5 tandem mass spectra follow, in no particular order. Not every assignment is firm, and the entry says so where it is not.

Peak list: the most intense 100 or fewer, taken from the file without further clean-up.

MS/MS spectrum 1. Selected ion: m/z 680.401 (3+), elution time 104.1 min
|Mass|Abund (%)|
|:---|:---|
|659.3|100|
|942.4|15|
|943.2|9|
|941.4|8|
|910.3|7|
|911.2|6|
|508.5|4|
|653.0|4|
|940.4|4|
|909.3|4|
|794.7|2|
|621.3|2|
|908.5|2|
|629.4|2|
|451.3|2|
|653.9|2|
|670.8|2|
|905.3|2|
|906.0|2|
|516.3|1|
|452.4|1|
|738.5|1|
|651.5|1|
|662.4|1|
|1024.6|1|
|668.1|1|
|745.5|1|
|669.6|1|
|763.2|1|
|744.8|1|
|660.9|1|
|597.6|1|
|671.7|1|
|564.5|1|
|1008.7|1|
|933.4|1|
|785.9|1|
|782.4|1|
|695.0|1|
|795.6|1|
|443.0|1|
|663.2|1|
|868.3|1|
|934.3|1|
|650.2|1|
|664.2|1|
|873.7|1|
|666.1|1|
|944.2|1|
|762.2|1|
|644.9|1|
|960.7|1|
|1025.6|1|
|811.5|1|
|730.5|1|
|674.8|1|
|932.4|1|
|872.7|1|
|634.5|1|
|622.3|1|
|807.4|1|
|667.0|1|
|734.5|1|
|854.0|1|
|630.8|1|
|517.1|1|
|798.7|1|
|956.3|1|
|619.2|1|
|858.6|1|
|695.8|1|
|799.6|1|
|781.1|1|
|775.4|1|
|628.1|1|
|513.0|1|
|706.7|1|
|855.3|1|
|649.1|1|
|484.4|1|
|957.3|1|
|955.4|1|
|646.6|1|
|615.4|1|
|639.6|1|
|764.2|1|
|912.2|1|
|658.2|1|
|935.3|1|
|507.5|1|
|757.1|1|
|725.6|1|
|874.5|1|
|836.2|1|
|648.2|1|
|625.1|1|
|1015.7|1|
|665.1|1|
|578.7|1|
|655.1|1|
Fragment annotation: y8²⁺ = 794.7
Interpretation: (tmtpro)-FK(tmtpro)M(ox)PEMSIK(tmtpro) (0.75); or (tmtpro)-FK(tmtpro)MPEM(ox)SIK(tmtpro) (0.10)
From protein: Neuroblast differentiation-associated protein AHNAK (AHNAK, Q09666) | Protein's organism: Homo sapiens

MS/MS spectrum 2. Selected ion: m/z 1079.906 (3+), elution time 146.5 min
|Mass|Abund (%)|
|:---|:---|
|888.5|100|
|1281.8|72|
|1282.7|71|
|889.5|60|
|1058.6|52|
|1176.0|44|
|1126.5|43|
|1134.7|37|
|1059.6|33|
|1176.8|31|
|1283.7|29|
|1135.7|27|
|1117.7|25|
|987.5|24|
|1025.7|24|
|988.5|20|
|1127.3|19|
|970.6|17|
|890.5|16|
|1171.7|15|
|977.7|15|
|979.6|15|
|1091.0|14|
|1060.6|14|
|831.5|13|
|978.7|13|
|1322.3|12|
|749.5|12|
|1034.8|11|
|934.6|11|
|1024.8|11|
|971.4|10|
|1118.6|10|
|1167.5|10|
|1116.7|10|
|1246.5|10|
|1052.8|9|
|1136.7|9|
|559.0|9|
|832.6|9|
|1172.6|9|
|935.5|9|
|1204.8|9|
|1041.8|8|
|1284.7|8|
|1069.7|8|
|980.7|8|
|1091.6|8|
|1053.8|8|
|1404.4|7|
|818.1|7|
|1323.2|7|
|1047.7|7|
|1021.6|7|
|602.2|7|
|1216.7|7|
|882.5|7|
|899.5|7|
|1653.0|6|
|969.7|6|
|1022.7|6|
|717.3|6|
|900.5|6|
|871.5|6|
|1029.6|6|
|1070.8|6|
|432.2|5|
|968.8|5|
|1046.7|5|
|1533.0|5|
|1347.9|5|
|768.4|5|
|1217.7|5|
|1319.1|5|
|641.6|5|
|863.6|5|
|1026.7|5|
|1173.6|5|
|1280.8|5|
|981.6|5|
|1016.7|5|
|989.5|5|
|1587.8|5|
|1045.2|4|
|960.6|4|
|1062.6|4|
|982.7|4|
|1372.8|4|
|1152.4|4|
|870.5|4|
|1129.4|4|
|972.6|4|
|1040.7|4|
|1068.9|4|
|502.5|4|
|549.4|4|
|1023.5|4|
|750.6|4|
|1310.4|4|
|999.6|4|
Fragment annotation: y3 = 432.2, b2 = 549.4, y6 = 717.3, b4 = 749.5, b4+i = 750.6, y7 = 831.5, y7+i = 832.6, b5 = 863.6, y8-H2O = 870.5, y8-NH3 = 871.5, y8 = 888.5, y8+i = 889.5, b6 = 934.6, b16²⁺ = 977.7, y9 = 987.5, b7 = 1021.6, y20²⁺ = 1052.8, y10 = 1058.6, y10+i = 1059.6, b18²⁺ = 1091.0, b8-H2O = 1116.7, b19²⁺ = 1126.5, b8 = 1134.7, b8+i = 1135.7, y11 = 1171.7, y11+i = 1172.6, b20²⁺ = 1176.0, b9 = 1281.8, b9+i = 1282.7, y12 = 1284.7
Interpretation: (tmtpro)-MITVNASLFPSSVTNSLIAVGNDGLQER (0.99)
PTMs: a TMTpro tag on the N-terminus | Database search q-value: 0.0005 | From protein: Rapamycin-insensitive companion of mTOR (RICTOR, Q6R327) | Protein's organism: Homo sapiens

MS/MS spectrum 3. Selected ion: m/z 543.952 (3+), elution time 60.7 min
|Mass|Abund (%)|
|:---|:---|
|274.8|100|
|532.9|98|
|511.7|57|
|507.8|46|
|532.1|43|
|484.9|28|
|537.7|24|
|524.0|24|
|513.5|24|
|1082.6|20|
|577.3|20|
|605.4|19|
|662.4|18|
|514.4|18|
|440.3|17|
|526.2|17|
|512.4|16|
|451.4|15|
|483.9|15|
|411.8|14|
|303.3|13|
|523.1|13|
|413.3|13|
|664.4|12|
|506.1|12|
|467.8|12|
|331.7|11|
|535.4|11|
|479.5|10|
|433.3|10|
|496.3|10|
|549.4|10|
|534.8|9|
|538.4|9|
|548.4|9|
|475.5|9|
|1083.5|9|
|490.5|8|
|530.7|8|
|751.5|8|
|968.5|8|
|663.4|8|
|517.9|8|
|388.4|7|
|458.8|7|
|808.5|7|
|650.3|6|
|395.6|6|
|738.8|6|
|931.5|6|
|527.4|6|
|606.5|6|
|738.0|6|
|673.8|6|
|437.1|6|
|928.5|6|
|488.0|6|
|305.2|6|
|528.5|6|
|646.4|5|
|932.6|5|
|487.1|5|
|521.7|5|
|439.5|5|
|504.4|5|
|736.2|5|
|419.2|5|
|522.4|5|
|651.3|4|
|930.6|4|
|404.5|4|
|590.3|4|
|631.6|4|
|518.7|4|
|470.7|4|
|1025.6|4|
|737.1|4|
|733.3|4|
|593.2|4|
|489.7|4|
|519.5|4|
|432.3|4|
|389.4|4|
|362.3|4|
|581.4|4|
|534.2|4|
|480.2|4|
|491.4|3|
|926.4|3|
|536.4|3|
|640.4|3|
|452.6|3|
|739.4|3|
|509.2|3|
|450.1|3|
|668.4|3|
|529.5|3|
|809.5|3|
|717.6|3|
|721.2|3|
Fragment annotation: y2²⁺ = 274.8, y3²⁺ = 303.3, y4²⁺ = 331.7, b1 = 362.3, y5²⁺ = 411.8, b2 = 433.3, y6²⁺ = 440.3, y1 = 451.4, y1+i = 452.6, y7²⁺ = 483.9, b8²⁺ = 484.9, b3 = 490.5, b3+i = 491.4, b9²⁺ = 513.5, b10-H2O²⁺ = 532.9, prec-H2O³⁺ = 538.4, y2 = 548.4, a4 = 549.4, b4 = 577.3, y3 = 605.4, y3+i = 606.5, b5-H2O = 646.4, y4 = 662.4, y4+i = 663.4, b5 = 664.4, b6 = 751.5, b7 = 808.5, b7+i = 809.5, b8 = 968.5, b10 = 1082.6, b10+i = 1083.5
Interpretation: (tmtpro)-GAGSSSGC(cam)GGPK(tmtpro) (0.99)
PTMs: a TMTpro tag on the N-terminus, carbamidomethylation on C8 and a TMTpro tag on K12 | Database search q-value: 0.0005 | From protein: GTP-binding protein 2 (GTPBP2, Q9BX10) | Protein's organism: Homo sapiens

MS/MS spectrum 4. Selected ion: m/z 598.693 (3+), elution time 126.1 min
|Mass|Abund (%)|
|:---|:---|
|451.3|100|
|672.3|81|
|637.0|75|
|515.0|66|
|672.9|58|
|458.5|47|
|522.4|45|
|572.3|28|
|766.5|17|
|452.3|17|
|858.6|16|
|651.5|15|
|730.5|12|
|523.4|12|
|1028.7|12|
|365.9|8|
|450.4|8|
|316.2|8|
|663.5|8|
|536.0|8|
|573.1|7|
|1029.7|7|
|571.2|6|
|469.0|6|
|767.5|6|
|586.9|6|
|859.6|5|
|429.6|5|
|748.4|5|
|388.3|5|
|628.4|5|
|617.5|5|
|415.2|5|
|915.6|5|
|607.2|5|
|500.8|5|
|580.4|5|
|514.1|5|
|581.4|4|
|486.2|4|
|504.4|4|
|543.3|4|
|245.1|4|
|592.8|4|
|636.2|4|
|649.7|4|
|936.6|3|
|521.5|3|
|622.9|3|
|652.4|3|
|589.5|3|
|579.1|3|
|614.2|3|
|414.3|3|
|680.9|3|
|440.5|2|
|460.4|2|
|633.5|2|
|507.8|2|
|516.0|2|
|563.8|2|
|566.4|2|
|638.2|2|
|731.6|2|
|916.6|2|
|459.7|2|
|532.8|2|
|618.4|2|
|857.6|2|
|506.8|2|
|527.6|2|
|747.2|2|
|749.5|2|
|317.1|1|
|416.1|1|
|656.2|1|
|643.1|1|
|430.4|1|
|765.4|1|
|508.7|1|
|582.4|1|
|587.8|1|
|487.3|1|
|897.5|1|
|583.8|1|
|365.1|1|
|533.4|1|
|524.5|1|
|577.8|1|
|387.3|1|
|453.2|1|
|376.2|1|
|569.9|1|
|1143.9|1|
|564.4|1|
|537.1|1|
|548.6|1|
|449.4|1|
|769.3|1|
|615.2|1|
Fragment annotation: b4²⁺ = 365.9, y5²⁺ = 440.5, y1 = 451.3, y1+i = 452.3, b6²⁺ = 458.5, y6²⁺ = 469.0, b7²⁺ = 515.0, y2 = 522.4, y2+i = 523.4, b8²⁺ = 572.3, b3 = 617.5, b3+i = 618.4, y3-H2O = 633.5, b9²⁺ = 637.0, y3 = 651.5, y3+i = 652.4, b10²⁺ = 672.3, b4 = 730.5, b4+i = 731.6, y4 = 766.5, y4+i = 767.5, b5 = 858.6, b5+i = 859.6, b6 = 915.6, b6+i = 916.6, y6 = 936.6, b7 = 1028.7, b7+i = 1029.7
Interpretation: (tmtpro)-AQLLQGLDEAK(tmtpro) (0.99)
PTMs: a TMTpro tag on the N-terminus and a TMTpro tag on K11 | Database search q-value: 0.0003 | From protein: Centromere protein F (CENPF, P49454) | Protein's organism: Homo sapiens

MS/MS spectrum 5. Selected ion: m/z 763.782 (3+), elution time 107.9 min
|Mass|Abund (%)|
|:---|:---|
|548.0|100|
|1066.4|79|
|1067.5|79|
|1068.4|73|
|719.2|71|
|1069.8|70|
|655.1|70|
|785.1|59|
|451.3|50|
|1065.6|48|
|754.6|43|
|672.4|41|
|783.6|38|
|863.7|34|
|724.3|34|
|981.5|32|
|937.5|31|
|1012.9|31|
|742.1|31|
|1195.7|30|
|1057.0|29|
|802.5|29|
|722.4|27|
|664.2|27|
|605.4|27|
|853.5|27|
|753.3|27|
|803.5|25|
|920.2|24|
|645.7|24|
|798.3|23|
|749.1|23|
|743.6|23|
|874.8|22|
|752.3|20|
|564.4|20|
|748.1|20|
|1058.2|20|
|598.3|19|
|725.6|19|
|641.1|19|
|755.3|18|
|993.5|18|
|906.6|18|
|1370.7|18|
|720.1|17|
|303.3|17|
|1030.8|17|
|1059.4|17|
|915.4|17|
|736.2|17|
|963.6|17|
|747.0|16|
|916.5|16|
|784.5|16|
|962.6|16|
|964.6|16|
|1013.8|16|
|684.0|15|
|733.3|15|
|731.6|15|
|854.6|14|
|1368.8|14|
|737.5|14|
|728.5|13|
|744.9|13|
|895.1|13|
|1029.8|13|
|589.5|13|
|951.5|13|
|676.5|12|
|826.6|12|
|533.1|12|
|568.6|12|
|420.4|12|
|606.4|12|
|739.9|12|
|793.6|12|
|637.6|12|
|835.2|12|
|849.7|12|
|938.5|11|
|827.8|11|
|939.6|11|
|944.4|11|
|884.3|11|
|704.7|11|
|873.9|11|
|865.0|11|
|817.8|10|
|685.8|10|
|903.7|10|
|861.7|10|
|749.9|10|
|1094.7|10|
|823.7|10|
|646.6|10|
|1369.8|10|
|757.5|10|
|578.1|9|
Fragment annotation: y1 = 451.3, y6²⁺ or b4²⁺ = 548.0, y2 = 564.4, b5-H2O²⁺ or y7-H2O²⁺ = 589.5, y7²⁺ or b5²⁺ = 598.3, b6²⁺ = 655.1, b7²⁺ = 719.2, y3 = 724.3, b1 = 737.5, b8²⁺ = 783.6, y4 = 853.5, y4+i = 854.6, b9²⁺ = 863.7, b10²⁺ = 920.2, b3-NH3 = 962.6, y5 = 981.5, y6 or b4 = 1094.7, y7 or b5 = 1195.7
Interpretation: (tmtpro)-K(tmtpro)ELDTIQEC(cam)IK(tmtpro) (0.99)
PTMs: a TMTpro tag on the N-terminus, a TMTpro tag on K1, carbamidomethylation on C9 and a TMTpro tag on K11 | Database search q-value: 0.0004 | From protein: Uveal autoantigen with coiled-coil domains and ankyrin repeats (UACA, Q9BZF9) | Protein's organism: Homo sapiens

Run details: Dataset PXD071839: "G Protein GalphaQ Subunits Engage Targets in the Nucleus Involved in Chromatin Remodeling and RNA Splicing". Derived from Homo sapiens. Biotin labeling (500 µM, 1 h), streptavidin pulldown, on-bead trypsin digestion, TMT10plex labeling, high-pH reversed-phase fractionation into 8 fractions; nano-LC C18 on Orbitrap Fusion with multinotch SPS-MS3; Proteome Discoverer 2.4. Recorded for this sample: strain: HEK293A; material: cells; extract: streptavidin pulldown of biotinylated proteins; multiplexed conditions: Galphaq(Q209L)-TurboID, Galphaq(wild type)-TurboID, TurboID-CaaX control. The sample was digested using trypsin. Recorded with CID fragmentation (instrument: Orbitrap Fusion). MS2 resolution: low (0.5 m/z tolerance).